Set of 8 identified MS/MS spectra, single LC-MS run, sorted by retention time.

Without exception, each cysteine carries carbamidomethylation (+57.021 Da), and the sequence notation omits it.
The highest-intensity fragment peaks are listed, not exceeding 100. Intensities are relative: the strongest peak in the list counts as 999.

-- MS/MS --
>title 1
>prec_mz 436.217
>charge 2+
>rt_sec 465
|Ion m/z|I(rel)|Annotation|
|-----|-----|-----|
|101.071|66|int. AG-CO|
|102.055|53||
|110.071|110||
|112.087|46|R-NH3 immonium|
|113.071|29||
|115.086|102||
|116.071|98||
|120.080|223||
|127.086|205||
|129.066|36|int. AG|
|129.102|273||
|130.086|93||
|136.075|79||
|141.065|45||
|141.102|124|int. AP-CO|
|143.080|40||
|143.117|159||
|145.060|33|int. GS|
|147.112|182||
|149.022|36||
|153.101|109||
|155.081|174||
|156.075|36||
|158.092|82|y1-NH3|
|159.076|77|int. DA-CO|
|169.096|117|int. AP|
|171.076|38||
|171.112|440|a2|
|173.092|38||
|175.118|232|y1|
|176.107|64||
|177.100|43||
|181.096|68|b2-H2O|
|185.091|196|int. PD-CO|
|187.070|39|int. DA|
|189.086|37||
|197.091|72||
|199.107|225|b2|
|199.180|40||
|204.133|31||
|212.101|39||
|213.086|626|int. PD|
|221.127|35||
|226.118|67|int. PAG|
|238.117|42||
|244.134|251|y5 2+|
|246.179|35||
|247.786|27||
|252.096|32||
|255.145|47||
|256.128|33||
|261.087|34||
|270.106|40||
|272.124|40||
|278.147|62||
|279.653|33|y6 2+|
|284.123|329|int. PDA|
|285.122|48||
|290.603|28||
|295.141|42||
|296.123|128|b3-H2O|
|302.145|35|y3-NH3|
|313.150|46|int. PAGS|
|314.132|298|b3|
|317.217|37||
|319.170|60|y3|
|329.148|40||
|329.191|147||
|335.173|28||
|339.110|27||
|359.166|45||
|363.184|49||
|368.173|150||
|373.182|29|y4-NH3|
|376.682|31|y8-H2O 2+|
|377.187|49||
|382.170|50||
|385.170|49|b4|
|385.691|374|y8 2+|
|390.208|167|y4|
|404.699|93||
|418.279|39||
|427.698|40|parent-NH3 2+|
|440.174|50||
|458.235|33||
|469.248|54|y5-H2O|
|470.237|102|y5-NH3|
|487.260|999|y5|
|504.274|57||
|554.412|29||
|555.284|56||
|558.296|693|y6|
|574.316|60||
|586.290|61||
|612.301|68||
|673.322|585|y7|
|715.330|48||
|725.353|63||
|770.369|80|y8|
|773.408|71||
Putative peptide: TPDAPAGSR
Estimated confidence: 0.99
Alternative assignments: -
Calculated monoisotopic mass: 870.4195 Da | Intensity explained: 61%

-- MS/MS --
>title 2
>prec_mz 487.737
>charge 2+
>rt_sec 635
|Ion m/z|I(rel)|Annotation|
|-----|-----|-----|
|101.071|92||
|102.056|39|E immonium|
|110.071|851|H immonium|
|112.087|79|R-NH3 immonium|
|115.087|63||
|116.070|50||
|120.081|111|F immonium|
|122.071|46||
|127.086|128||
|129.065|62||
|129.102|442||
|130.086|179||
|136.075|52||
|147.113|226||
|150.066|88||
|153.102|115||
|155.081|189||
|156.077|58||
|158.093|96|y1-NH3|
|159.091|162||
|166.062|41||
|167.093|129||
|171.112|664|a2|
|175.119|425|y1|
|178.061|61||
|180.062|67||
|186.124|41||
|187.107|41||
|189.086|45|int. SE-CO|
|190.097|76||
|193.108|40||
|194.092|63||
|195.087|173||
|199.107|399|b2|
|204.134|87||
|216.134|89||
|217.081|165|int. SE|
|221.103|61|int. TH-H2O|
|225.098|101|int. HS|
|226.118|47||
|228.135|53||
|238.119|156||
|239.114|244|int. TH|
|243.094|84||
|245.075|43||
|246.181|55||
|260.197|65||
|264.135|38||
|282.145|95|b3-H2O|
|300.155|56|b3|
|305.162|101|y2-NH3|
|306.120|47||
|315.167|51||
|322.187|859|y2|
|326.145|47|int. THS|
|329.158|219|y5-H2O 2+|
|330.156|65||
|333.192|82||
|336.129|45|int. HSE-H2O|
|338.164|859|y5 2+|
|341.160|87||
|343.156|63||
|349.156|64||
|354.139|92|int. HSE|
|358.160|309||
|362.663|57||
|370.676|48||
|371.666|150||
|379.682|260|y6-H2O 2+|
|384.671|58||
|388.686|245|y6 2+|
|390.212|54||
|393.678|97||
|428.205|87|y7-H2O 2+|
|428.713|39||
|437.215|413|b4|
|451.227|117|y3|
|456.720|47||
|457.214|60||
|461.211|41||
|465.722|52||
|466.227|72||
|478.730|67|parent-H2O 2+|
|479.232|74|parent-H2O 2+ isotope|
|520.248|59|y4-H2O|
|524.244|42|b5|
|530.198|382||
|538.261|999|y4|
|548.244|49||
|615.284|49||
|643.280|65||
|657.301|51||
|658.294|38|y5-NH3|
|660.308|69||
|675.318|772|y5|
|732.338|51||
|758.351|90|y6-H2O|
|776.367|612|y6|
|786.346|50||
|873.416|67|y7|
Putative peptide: TPTHSEFR
Estimated confidence: 0.99
Alternative assignments: -
Calculated monoisotopic mass: 973.4617 Da | Intensity explained: 63%

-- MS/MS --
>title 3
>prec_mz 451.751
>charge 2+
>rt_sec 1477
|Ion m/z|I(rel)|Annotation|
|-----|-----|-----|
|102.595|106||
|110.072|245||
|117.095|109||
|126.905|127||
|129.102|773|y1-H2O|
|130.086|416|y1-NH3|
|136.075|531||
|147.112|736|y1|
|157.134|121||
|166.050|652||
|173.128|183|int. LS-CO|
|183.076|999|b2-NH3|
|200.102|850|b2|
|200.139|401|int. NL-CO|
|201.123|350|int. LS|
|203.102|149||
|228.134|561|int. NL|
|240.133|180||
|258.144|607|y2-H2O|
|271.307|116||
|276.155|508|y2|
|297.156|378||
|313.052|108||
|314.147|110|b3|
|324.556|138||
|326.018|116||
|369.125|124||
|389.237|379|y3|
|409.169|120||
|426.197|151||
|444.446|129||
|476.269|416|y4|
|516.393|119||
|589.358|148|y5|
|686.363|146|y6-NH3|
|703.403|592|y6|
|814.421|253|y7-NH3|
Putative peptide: AQNLSLEK
Estimated confidence: 0.99
Alternative assignments: -
Calculated monoisotopic mass: 901.4869 Da | Intensity explained: 69%

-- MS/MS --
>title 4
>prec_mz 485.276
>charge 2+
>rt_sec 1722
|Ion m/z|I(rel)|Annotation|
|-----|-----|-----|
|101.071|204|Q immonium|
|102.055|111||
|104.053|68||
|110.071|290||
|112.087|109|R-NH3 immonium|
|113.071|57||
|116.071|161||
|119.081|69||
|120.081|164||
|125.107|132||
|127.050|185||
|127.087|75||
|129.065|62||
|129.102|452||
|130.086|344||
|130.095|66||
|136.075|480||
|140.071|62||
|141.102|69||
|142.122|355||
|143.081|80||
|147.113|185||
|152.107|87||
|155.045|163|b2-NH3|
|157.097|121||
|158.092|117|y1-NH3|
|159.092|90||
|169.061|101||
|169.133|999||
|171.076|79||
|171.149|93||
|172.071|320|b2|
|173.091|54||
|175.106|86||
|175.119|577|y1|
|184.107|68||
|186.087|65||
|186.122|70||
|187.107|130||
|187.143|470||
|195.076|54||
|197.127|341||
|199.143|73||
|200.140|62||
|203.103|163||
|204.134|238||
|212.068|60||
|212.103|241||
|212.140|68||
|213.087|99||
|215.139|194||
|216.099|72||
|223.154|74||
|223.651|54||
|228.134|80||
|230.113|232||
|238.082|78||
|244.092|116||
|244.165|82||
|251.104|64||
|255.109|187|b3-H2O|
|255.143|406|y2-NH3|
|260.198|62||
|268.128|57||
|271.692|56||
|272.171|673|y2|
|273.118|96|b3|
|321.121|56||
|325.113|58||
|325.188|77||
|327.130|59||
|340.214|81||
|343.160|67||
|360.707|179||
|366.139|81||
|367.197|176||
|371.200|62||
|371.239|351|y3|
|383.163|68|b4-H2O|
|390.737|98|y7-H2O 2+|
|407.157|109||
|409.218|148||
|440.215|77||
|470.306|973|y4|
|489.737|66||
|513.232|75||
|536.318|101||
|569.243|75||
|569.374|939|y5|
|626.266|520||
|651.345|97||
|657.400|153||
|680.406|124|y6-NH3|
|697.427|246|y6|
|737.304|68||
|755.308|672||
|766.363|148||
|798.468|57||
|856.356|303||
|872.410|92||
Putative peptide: GNTQVVVPR
Estimated confidence: 0.99
Alternative assignments: -
Calculated monoisotopic mass: 968.5403 Da | Intensity explained: 32%

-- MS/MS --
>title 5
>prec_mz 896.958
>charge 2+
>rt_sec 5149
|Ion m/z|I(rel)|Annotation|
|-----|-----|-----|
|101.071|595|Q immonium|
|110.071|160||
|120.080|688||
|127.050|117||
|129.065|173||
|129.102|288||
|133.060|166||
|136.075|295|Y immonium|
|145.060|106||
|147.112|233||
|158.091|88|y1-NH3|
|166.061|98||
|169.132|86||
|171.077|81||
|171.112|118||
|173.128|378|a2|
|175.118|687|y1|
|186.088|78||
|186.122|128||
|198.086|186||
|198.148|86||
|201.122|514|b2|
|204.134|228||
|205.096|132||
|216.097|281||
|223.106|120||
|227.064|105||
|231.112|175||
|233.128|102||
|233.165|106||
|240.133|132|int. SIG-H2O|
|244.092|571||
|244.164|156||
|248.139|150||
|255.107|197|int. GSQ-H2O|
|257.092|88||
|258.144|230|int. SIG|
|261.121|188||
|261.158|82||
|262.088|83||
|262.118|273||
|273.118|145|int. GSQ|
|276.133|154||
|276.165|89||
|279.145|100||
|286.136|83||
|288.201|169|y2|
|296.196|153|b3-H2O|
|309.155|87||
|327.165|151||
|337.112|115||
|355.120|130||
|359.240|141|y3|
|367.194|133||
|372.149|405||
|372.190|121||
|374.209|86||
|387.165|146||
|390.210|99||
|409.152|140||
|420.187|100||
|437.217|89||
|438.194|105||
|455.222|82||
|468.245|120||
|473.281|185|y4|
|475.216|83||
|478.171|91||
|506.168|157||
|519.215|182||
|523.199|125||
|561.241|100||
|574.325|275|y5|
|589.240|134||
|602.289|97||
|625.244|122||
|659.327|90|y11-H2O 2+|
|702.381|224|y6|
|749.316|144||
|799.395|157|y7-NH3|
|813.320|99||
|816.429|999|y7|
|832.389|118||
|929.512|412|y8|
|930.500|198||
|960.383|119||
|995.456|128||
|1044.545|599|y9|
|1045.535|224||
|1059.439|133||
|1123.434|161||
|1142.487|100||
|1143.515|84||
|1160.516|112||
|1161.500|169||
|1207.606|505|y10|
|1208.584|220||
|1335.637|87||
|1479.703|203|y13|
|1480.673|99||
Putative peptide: LSIGSQYDINQTNAIR
Estimated confidence: 0.99
Alternative assignments: -
Calculated monoisotopic mass: 1791.9115 Da | Intensity explained: 39%

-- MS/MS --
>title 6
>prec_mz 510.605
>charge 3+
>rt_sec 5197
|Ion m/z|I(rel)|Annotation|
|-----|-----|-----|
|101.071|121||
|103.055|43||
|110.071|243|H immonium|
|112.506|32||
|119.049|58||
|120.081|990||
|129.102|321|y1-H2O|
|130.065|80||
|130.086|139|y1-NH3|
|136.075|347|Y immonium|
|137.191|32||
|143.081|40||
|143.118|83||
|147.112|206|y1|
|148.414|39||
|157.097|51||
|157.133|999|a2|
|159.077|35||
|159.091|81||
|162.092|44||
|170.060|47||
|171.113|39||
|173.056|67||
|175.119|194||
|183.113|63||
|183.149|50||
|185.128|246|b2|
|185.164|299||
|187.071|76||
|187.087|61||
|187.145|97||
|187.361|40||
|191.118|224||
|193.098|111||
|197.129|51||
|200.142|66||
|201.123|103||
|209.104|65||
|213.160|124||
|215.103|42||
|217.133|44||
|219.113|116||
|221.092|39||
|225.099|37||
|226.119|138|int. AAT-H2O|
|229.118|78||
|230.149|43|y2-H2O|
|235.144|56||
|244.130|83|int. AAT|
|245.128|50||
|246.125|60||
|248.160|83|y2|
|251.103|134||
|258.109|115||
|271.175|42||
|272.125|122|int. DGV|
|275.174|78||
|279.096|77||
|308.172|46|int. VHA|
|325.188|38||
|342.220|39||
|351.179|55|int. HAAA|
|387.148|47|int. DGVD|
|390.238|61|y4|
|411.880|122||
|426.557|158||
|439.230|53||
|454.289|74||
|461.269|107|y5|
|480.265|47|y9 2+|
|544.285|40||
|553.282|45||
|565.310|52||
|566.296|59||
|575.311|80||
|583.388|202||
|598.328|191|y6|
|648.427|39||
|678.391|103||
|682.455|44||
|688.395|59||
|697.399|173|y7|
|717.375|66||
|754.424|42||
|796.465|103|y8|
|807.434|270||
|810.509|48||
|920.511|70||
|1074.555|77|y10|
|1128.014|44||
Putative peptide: ALDGVDYVVHAAATK
Estimated confidence: 0.99
Alternative assignments: -
Calculated monoisotopic mass: 1528.7886 Da | Intensity explained: 38%

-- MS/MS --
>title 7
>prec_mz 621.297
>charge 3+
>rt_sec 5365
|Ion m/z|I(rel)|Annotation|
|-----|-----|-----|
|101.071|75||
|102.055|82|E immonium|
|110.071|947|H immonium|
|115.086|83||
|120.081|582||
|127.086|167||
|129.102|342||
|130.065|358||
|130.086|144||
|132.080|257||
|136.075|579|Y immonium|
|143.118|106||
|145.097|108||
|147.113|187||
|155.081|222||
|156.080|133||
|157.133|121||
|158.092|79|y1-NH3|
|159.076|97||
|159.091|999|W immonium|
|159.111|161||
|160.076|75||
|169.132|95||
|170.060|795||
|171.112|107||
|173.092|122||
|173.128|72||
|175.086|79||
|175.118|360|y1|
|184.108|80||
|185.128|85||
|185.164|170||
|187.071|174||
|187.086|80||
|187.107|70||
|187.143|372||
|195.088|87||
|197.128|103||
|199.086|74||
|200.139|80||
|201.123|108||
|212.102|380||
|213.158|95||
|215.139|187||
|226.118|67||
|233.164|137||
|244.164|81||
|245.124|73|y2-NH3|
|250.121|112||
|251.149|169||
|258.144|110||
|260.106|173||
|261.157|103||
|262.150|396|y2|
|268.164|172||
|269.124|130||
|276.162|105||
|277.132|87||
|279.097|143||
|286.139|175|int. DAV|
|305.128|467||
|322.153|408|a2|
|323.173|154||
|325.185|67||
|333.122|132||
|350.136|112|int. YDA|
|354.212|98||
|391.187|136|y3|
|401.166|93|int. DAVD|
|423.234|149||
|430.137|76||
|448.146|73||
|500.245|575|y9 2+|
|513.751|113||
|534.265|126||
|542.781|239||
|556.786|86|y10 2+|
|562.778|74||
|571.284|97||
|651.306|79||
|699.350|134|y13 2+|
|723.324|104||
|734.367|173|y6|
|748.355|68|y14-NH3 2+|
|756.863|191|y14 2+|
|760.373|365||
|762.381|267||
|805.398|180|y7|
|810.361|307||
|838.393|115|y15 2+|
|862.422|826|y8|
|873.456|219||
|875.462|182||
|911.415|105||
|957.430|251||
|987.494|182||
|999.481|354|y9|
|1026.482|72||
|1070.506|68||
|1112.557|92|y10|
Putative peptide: WYDAVDLHGATIEESR
Estimated confidence: 0.99
Alternative assignments: -
Calculated monoisotopic mass: 1860.8642 Da | Intensity explained: 37%

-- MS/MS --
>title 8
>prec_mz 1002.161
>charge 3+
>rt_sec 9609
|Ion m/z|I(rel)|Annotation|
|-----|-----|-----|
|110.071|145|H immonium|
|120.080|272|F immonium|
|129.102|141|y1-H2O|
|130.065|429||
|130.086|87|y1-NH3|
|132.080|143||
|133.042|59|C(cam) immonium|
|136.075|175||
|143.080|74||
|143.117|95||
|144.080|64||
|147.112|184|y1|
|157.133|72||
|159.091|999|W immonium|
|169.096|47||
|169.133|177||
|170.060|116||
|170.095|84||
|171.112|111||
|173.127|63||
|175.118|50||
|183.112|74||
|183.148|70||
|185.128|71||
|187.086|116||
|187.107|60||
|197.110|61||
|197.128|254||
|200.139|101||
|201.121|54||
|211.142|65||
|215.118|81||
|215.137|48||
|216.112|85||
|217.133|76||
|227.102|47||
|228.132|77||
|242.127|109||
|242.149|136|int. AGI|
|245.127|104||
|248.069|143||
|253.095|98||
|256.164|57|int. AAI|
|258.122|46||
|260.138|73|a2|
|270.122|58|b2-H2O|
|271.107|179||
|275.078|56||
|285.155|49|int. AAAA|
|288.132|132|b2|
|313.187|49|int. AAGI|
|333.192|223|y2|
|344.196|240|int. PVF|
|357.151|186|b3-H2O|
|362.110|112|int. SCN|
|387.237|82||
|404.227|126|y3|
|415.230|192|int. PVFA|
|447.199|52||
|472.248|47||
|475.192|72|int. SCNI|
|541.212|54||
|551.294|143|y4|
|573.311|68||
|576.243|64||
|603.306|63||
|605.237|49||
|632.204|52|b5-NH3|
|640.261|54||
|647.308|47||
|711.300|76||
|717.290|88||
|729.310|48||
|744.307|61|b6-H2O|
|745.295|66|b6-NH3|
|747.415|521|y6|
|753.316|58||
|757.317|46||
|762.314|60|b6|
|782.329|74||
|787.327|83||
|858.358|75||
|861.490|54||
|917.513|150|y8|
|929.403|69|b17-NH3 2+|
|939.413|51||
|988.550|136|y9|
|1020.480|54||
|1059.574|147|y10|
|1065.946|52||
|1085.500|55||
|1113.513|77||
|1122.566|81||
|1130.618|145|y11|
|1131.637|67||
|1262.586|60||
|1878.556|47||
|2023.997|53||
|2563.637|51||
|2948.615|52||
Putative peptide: WTSCNIFSTQDHAAAAIAAAGIPVFAWK
Estimated confidence: 0.90
Alternative assignments: -
Calculated monoisotopic mass: 3003.4701 Da | Intensity explained: 48%

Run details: Proteolytic enzyme: trypsin. Spectra were acquired by HCD fragmentation; the instrument was Q Exactive.